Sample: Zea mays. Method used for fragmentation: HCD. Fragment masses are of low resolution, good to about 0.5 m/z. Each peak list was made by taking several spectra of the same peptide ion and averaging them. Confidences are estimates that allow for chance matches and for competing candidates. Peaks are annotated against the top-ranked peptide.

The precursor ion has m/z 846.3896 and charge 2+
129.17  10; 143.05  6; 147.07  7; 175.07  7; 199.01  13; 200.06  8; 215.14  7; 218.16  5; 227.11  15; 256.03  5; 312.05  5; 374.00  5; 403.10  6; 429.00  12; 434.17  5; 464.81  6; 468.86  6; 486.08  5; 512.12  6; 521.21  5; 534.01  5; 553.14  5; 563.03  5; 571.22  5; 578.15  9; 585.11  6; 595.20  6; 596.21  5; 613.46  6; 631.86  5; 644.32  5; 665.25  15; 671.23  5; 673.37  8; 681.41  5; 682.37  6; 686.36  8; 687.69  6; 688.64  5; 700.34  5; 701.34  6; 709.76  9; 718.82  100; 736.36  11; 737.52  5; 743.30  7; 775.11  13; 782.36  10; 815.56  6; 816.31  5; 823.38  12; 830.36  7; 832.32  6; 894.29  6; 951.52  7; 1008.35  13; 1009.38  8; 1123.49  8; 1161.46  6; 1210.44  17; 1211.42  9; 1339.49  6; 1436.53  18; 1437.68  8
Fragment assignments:
- 129.17: y1-18
- 143.05: b2
- 147.07: y1
- 218.16: y2
- 256.03: b3
- 434.17: y4
- 521.21: y5
- 578.15: y6
- 665.25: y7
- 709.76: y16-18(2+)
- 718.82: y16(2+)
- 736.36: y8
- 737.52: y8 iso1
- 775.11: y17(2+)
- 823.38: y9
- 894.29: y10
- 951.52: y11
- 1008.35: y12
- 1123.49: y13
- 1210.44: y14
- 1211.42: y14 iso1
- 1339.49: y15
- 1436.53: y16
- 1437.68: y16 iso1
Proposed peptide: AALPESDGGASASGSSEAK (0.99)
Chemical formula: C67H110N20O31; Stretches of unproven order: S16-E17